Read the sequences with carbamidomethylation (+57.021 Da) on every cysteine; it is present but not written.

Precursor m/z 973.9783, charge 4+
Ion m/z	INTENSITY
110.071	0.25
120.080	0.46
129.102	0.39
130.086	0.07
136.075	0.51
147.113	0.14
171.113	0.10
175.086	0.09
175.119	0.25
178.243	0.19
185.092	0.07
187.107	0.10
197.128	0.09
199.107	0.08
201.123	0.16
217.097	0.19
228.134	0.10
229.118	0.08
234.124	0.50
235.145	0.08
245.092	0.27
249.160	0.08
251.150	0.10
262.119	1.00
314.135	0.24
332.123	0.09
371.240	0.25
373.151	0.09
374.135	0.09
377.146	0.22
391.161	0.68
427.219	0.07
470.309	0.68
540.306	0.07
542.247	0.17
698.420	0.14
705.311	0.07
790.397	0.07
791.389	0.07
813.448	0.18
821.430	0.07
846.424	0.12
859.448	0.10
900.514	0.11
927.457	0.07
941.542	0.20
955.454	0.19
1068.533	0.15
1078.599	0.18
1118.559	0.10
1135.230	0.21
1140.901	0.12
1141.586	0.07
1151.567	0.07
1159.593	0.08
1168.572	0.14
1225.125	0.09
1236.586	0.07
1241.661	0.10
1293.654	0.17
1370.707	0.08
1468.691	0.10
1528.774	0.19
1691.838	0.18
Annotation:
y1	175.119
y3	371.240
y4	470.309
y6	698.420
y7	813.448
y8	941.542
y9	1078.599
y10	1241.661
y11	1370.707
y13	1528.774
y14	1691.838
y14++	846.424
y20++	1168.572
y21++	1225.125
y22++	1293.654
y29+++	1135.230
b2	262.119
b3	391.161
b2-NH3	245.092
b3-H2O	373.151
b3-NH3	374.135
a2	234.124
int. PT-CO	171.113
int. VP	197.128
int. PT	199.107
int. EV-CO	201.123
int. EV	229.118
int. LH	251.150
int. PTD	314.135
int. EVPT	427.219
int. PTDLD	542.247
int. PTDLDY	705.311
immonium H	110.071
immonium F	120.080
immonium Y	136.075
Assignment: NFEVPTDLDYLHITTNNTIYGTEYHKDLDVPVR - firm, 99%
PTMs: none
Chemical formula: C175H262N44O57
Calculated monoisotopic mass: 3891.8955 Da
Share of listed intensity explained: 71%
Bonds covered: 17 of 32
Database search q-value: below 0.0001
From protein: Phosphoserine aminotransferase (serC, A0A2M8TU31)
Location: 130-162
Taxon: Prevotella intermedia

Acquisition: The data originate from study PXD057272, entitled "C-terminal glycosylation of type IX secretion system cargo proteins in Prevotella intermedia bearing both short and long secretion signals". The sample was sourced from Prevotella intermedia ATCC 25611 = DSM 20706. Sample details: strain: ATCC 25611; medium: brain-heart infusion and tryptic soy broth with hemin, vitamin K and cysteine; time: 24 h growth. Proteolytic enzyme: trypsin. The instrument was Orbitrap Fusion Lumos.